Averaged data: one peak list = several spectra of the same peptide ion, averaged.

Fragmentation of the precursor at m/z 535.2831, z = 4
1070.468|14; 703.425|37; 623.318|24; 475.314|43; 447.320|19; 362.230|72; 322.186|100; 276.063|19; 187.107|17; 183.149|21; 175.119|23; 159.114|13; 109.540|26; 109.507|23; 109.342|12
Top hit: [+304.2054]-GILDVC[+57.0215]DEPLVSVDFR (fairly confident)
Modified residues: an iTRAQ 8-plex tag on the N-terminus and carbamidomethylation on C6
Formula: C87[13C]7H152N23[15N]O30S
Calculated monoisotopic mass: 2137.1032 Da
Bonds covered: 6 of 15
Fragment ions:
1070.468|14 none; 703.425|37 b4+; 623.318|24 y5+; 475.314|43 b2+; 447.320|19 a2+; 362.230|72 b1+; 322.186|100 y2+; 276.063|19 internal C[+57.0215]D; 187.107|17 internal VS; 183.149|21 none; 175.119|23 y1+; 159.114|13 internal VS-CO; 109.540|26 none; 109.507|23 none; 109.342|12 none

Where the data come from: Origin (species): Arabidopsis thaliana. The fragmentation method was HCD.